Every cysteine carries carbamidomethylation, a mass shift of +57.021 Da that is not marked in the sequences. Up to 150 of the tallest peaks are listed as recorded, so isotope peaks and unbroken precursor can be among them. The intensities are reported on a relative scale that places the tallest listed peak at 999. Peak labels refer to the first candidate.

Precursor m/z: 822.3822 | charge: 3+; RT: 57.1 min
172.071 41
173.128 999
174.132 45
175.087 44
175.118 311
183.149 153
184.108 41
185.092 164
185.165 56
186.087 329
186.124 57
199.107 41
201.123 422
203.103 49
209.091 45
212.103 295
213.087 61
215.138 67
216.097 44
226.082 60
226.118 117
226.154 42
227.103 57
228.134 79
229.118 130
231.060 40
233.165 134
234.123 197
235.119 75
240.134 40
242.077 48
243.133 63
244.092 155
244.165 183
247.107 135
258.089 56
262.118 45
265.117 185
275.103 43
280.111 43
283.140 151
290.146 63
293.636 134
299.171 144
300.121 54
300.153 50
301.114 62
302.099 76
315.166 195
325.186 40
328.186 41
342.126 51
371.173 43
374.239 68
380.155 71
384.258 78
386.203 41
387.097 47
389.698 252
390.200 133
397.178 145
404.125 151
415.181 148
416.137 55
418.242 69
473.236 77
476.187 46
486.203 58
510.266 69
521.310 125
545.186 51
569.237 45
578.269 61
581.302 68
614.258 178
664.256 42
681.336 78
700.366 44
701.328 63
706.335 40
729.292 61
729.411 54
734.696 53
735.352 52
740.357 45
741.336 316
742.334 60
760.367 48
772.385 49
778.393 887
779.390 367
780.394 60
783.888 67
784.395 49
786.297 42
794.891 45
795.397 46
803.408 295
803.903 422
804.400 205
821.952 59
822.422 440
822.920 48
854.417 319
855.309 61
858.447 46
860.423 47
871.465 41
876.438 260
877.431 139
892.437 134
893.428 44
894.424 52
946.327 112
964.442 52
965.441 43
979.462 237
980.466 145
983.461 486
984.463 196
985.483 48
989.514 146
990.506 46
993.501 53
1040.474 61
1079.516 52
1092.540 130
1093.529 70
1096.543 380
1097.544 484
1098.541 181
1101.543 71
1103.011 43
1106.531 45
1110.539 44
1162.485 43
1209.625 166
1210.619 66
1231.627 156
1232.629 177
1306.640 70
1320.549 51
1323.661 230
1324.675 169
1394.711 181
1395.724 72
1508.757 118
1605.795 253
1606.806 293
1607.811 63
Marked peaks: a2 173.128, a2 isotope 174.132, y1 175.118, b2 201.123, internal PNA 283.140, y2 290.146, internal LNA 299.171, internal NAD 301.114, internal ADD 302.099, b3 315.166, y5^2 371.173, b4 386.203, y3 418.242, internal PNANL 510.266, y4 581.302, y5 741.336, y5 isotope 742.334, y13-NH3^2 794.891, y13-NH3^2 isotope 795.397, y13^2 803.408, y13^2 isotope 803.903, y13^2 2nd isotope 804.400, y6 854.417, y14^2 860.423, y7 983.461, y7 isotope 984.463, y8-NH3 1079.516, y8 1096.543, y8 isotope 1097.544, y8 2nd isotope 1098.541, y9 1209.625, y9 isotope 1210.619, y10-NH3 1306.640, y10 1323.661, y10 isotope 1324.675, y11 1394.711, y11 isotope 1395.724, y12 1508.757, y13 1605.795, y13 isotope 1606.806, y13 2nd isotope 1607.811
Rank 1: SLNADDENPNANLLEICYKDR selected as M+1 (75%); alternatively SLNADDEN(deam)PNANLLEICYKDR (10%)
Either deamidation, or the instrument picked a heavier isotope.

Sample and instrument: Taxon: Homo sapiens. Conditions of this sample: clinical group: rheumatoid arthritis; material: CD4+ T cells; method: LC-MS/MS Q Exactive. Fragmentation was done with HCD.